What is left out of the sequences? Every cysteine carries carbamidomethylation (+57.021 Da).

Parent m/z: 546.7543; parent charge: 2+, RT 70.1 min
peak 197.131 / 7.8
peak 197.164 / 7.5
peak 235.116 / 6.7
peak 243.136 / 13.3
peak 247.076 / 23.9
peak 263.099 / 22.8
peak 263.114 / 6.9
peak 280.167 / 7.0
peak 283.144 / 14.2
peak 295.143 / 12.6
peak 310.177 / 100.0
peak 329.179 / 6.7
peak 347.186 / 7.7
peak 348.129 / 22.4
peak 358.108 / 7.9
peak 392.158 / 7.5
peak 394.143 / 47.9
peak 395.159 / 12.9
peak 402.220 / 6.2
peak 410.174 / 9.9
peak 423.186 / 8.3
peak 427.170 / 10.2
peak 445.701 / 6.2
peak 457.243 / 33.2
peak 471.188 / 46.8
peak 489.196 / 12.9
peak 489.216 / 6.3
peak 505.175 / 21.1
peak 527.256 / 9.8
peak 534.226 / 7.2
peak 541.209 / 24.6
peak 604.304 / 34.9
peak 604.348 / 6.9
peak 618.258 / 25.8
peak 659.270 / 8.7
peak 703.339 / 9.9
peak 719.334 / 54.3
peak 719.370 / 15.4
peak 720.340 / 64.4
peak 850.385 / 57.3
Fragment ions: 310.177 is y2, 457.243 is y3, 604.304 is y4, 719.334 is y5, 850.385 is y6, 243.136 is b2, 489.196 is b4, 471.188 is b4-H2O, 618.258 is b5-H2O, 247.076 is int(MD), 295.143 is int(FF), 394.143 is int(MDF), 541.209 is int(MDFF)
Putative peptide: (+27.99)-LTMDFFYK, 85% or something unlisted, 15%
Molecular formula: C53H73N9O14S; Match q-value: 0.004; Measured neutral mass: 1091.494 Da

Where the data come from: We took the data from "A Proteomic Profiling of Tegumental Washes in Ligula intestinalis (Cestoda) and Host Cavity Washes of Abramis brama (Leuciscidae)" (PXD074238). Experimental condition: extract: PBS wash with protease inhibitors. Protease: trypsin. Data acquired on timsTOF Pro.